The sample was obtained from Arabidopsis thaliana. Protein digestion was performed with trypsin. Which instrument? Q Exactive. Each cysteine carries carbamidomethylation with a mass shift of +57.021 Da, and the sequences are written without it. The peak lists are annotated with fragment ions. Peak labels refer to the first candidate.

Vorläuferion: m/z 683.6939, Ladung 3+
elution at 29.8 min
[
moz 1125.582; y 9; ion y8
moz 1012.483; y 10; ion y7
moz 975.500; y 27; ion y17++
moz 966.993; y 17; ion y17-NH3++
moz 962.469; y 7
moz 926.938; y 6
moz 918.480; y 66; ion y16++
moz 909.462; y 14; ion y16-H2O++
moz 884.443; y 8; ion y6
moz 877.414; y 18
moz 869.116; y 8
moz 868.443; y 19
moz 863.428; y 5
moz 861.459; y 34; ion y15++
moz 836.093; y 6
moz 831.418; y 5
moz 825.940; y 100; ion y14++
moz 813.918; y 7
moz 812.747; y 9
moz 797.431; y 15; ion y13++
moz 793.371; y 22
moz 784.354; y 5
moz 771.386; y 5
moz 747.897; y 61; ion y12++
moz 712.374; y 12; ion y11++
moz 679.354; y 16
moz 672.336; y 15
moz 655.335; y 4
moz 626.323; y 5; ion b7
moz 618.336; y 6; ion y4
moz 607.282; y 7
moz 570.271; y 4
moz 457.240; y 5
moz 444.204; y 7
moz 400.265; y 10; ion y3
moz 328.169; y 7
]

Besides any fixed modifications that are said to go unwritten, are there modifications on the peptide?
Yes, list dioxidation on W15.

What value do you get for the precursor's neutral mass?
The m/z less the proton mass (1.00728), all multiplied by 3, is 2048.060 Da.

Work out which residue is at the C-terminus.
Lysine [K].

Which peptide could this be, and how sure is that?
1. VNNAGVANALIQHEW(diox)RPK | 85%